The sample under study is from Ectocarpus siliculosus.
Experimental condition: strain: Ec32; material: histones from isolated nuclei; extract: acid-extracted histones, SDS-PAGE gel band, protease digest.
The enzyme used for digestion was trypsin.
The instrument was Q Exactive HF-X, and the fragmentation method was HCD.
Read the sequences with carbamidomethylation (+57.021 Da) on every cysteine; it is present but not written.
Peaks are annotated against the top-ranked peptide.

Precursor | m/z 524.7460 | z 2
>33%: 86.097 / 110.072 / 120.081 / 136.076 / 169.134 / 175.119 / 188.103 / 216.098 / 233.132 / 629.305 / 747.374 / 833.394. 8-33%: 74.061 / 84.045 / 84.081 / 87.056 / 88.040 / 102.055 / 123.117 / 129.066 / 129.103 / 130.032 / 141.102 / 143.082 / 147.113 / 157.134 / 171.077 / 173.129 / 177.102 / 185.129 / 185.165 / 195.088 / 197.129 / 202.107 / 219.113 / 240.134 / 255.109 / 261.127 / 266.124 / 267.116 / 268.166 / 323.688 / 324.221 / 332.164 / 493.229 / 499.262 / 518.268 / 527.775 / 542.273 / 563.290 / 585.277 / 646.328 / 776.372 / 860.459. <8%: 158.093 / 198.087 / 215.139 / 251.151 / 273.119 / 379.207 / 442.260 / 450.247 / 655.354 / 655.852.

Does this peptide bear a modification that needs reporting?
None to report.

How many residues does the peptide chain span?
Residue count: 9.

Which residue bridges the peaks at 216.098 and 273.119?
The residue matching the gap of 57.021 is glycine (G), residue mass 57.021.

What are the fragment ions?
ion	m/z
imm. T	74.061
a1	87.056
imm. F	120.081
imm. Y	136.076
y1-NH3	158.093
y1	175.119
a2	188.103
b2-H2O	198.087
b2	216.098
b3-H2O	255.109
b3	273.119
y4	542.273
y5	629.305
y6	776.372
y7	833.394

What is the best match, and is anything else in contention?
NTGFSGFYR - firm

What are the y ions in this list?
y1, y4, y5, y6 and y7.